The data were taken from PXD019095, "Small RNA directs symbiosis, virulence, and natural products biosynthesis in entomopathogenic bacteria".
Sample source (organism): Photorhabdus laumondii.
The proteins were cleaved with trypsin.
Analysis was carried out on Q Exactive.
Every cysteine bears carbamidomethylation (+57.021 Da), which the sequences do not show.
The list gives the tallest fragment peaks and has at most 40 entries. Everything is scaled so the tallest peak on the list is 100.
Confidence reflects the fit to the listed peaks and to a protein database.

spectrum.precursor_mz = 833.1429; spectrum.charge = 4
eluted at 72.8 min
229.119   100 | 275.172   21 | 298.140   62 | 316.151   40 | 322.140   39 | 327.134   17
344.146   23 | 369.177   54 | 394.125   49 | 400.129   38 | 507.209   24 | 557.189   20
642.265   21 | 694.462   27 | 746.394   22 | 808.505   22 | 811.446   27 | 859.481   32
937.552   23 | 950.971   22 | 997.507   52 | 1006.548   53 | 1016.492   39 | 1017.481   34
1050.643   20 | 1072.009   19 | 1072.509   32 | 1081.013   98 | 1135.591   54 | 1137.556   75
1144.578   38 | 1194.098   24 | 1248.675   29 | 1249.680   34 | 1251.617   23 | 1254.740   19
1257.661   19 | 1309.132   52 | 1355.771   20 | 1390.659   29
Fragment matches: [(275.172, "y3"), (811.446, "y8"), (997.507, "y10"), (1144.578, "y11"), (1257.661, "y12"), (950.971, "y17(2+)"), (1016.492, "y18(2+)"), (1081.013, "y19(2+)"), (1137.556, "y20(2+)"), (1194.098, "y21(2+)"), (1251.617, "y22(2+)"), (1309.132, "y23(2+)"), (1390.659, "y24(2+)"), (229.119, "b2"), (316.151, "b3"), (1072.009, "y19-H2O(2+)"), (1072.509, "y19-NH3(2+)"), (298.140, "b3-H2O"), (369.177, "b4-H2O"), (322.140, "int. SAY"), (327.134, "int. YY"), (344.146, "int. DDL"), (394.125, "int. YDD"), (507.209, "int. YDDL"), (557.189, "int. YYDD")]
Interpretation: DISAYYDDLIEMTNHYQLFGEGTHQIAGK (high)
Modified residues: none; Intensity explained: 69%; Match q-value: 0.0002; Residues the ladder does not order: D1-I2, A4-Y5, T13-Q17, G20-E21, G22-I26, A27-K29
Probably mixed in: ECQLEFLDEILEK, 2+, precursor 833.41. Ions: y6 746.394, y7 859.481, y8 1006.548, y9 1135.591, y10 1248.675